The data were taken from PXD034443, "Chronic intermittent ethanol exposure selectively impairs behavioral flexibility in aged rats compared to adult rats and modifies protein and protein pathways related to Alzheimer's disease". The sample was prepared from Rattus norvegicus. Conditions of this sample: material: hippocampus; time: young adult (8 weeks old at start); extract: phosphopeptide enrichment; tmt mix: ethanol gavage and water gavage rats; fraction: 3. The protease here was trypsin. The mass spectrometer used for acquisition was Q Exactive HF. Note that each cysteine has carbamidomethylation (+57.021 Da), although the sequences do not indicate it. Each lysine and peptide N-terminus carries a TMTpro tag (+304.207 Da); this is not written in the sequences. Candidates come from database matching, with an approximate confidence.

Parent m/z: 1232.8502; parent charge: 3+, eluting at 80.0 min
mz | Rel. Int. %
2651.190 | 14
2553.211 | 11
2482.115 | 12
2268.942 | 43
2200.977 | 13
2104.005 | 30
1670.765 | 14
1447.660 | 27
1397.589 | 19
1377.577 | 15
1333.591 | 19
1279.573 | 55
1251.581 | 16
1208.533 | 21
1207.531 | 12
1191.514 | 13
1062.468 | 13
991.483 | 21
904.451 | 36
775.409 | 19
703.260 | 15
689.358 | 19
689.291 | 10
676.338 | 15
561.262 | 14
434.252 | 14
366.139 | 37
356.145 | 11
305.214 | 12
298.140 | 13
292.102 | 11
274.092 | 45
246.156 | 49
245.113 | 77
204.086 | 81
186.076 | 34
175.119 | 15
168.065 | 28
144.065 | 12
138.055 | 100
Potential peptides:
  GGPCVESCGAPAPGS[+79.9663]PPRT[+79.9663]PPQQPEEAM[+15.9949]EPE [highly likely, 90%]
PTMs: phosphorylation on S15, phosphorylation on T19 and oxidation on M28
Molecular formula: C141[13C]7H233N39[15N]2O59P2S3
Monoisotopic mass: 3695.5305 Da
Backbone bonds with an ion: 9 of 30
Protein match: Calcium/calmodulin-dependent protein kinase kinase 2 (Camkk2, O88831)
Position in protein: 557-587
Species: Rattus norvegicus
Order taken from the database: G1-C4, C8-G9, P11-A12, P13-T19, P20-E29, P30-E31
Peaks accounted for: 245.113 y2, 1397.589 y12, 676.338 b4, 775.409 b5, 904.451 b6, 991.483 b7, 1208.533 b9, 1279.573 b10, 1447.660 b12, 356.145 y3-H2O, 703.260 y6-H2O, 1333.591 y12-CH4SO, 1670.765 b15-H3PO4, 1251.581 a10, 305.214 cleaved tag